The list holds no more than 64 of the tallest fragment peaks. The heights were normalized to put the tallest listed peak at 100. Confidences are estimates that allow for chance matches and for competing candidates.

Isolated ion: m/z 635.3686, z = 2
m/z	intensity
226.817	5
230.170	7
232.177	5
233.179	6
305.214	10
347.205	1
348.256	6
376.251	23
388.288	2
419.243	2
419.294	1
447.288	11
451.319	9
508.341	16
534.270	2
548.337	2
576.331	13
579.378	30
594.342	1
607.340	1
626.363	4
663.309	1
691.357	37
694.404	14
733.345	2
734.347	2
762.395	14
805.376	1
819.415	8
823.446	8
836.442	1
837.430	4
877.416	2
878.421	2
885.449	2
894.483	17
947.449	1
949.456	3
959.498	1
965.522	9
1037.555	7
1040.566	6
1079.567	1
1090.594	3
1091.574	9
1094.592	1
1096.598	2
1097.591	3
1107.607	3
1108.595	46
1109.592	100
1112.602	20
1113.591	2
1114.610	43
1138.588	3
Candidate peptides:
- (+304.21)-AAEDAGK(+304.21) | near certain, 99%
Mods: a TMTpro tag on the N-terminus and a TMTpro tag on K7
Chemical formula: C42[13C]14H94N10[15N]4O18
Calculated mass: 1268.7222 Da
Precursor error: +0.4 ppm
From protein: Methyl-accepting chemotaxis protein (mcpA, Q6MJE7)
Residues: 285-291
Neutral mass: 1268.723 Da
Order not shown by the fragments: none
Identified fragments:
691.357,b4
579.378,y3
376.251,b1
894.483,y6
508.341,y2
694.404,y4
762.395,b5
576.331,b3
447.288,b2
305.214,tag ion
451.319,y1
823.446,y5
819.415,b6
348.256,a1
626.363,p-H2O++
548.337,a3
419.294,a2

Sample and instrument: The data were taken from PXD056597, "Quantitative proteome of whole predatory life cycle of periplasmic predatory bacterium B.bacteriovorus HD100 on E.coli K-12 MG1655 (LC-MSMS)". The sample comes from Bdellovibrio bacteriovorus HD100. Sample conditions: strain: HD100 and K-12 MG1655; material: cell pellet; genotype: wild type; medium: Ca/HEPES buffer. Protease for the digest: trypsin. MS/MS acquired on Orbitrap Fusion Lumos.